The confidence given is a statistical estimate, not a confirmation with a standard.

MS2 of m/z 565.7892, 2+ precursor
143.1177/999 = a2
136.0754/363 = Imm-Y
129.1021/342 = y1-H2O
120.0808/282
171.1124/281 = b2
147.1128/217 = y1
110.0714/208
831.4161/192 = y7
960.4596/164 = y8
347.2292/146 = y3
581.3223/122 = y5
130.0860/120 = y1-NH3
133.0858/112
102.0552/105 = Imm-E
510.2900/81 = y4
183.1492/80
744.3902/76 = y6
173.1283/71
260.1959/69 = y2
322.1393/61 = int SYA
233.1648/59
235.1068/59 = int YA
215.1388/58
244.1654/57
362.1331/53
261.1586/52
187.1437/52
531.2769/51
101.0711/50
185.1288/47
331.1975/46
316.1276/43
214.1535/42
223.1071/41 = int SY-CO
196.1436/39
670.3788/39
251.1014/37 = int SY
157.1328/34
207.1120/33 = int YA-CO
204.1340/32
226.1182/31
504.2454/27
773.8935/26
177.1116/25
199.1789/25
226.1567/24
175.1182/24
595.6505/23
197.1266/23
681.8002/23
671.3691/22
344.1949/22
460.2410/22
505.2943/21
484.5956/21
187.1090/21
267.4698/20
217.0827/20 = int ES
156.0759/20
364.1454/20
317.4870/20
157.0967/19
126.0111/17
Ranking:
1. GLESYAYSLK, probability 0.99
Formula: C52H79N11O17; Bond coverage: 8 of 9; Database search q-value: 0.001; Observed mass: 1129.564 Da; Termini: one end was not made by the enzyme; Order not fixed by the main ion series: G1-L2

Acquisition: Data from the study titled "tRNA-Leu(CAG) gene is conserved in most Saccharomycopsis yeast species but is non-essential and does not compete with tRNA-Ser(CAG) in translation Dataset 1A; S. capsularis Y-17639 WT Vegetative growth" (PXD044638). The biological source of the sample is Saccharomycopsis capsularis. Sample details: strain: NRRL Y-17639; genotype: wild type; material: cells; medium: YPD agar; time: vegetative growth, 3 days. Protease: trypsin. The instrument in this experiment was Q Exactive. Where isotope peaks gave a fragment's charge, it was converted to its singly charged m/z.